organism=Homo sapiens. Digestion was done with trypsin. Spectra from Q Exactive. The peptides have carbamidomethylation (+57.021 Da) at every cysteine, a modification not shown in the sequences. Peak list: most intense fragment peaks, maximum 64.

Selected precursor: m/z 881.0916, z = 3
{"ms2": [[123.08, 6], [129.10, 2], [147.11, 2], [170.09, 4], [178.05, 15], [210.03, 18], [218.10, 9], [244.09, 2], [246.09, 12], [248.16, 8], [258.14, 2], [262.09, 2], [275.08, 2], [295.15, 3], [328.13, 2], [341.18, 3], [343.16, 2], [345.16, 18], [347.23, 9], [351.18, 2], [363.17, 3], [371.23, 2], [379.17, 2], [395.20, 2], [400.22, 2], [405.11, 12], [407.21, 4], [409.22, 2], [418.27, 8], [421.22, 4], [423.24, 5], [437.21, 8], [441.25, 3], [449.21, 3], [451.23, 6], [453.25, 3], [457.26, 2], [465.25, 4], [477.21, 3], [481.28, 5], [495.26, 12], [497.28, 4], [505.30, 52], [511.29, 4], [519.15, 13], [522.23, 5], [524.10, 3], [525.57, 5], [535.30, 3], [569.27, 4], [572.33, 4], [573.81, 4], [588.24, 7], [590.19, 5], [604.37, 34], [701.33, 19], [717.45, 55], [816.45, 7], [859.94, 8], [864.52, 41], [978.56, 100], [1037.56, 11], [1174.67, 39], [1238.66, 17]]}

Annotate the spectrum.
| m/z | ion |
|---|---|
| 147.11 | y1 |
| 248.16 | y2 |
| 347.23 | y3 |
| 418.27 | y4 |
| 505.30 | y5 |
| 604.37 | y6 |
| 717.45 | y7 |
| 864.52 | y8 |
| 978.56 | y9 |
| 246.09 | b2 |
| 345.16 | b3 |
| 588.24 | b5 |
| 701.33 | b6 |
| 129.10 | y1-H2O |
| 328.13 | b3-NH3 |
| 218.10 | a2 |
| 244.09 | int. DQ |
| 258.14 | int. VSA |
| 262.09 | int. M[Oxidation]N |
| 275.08 | int. NC |
| 343.16 | int. VDQ |
| 371.23 | int. LVSA |
| 405.11 | int. CED |
| 519.15 | int. NCED |
| 522.23 | int. LM[Oxidation]NF |

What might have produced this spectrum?
NMVDQLANCEDILM[Oxidation]NFLVSAVTK (99%)

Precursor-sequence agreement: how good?
The error is -2.6 ppm, given a calculated m/z of 881.0939.

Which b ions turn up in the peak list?
b2, b3, b5 and b6.

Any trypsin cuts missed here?
Missed sites: 0.

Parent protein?
Exostosin-1 (EXT1, Q16394), residues 644 to 666.